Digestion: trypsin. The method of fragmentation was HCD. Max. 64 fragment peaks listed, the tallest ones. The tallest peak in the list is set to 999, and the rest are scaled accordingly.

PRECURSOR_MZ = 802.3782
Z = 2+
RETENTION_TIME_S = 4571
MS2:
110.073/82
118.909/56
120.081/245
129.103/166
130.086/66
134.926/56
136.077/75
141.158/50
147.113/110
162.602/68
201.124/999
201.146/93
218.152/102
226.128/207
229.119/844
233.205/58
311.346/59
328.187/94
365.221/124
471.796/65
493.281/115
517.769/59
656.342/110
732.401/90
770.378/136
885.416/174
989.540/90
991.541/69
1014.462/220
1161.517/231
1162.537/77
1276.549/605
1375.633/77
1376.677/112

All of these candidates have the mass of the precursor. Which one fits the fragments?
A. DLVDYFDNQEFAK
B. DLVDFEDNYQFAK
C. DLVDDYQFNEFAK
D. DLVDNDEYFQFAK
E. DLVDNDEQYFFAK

B: DLVDFEDNYQFAK.

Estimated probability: 90%
Peak assignments: 201.124 a2 | 229.119 b2 | 1276.549 y10 | 120.081 imm F | 1161.517 y9 | 1014.462 y8 | 885.416 y7 | 129.103 y1-H2O | 770.378 y6 | 365.221 y3 | 493.281 y4 | 147.113 y1 | 656.342 y5 | 218.152 y2 | 328.187 b3 | 1375.633 y11 | 136.077 imm Y | 130.086 y1-NH3